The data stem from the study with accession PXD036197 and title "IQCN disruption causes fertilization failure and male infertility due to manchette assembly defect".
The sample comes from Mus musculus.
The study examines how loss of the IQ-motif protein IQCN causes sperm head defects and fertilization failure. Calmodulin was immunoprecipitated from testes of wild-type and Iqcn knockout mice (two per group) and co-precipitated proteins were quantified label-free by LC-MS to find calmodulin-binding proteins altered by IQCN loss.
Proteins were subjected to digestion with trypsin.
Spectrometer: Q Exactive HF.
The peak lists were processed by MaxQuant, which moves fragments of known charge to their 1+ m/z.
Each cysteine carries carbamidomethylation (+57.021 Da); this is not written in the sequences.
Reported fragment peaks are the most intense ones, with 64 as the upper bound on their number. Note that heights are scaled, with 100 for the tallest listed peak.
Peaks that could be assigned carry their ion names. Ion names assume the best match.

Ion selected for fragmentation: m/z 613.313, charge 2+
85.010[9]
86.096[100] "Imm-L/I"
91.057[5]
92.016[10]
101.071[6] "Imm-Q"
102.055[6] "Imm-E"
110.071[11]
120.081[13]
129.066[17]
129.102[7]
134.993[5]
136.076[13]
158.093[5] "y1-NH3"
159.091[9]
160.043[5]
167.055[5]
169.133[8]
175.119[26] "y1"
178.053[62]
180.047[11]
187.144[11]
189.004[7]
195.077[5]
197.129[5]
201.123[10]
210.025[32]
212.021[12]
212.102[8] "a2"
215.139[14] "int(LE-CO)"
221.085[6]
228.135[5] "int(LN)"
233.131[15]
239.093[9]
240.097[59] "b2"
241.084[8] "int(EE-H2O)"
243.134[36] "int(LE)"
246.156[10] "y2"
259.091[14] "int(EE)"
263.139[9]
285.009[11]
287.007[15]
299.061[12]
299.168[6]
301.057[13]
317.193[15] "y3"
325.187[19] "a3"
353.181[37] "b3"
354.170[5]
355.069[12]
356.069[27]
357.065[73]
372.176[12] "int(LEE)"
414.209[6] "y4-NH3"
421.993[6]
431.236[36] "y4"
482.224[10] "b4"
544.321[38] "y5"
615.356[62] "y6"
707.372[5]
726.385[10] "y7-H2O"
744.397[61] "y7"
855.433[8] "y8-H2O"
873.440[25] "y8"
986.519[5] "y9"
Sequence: (pyro)-QQLEEALNAAR (prob. 99%)
Theoretical neutral mass: 1224.6099 Da
Intensity explained: 56%
Organism: Mus musculus
Order taken from the database: Q1-Q2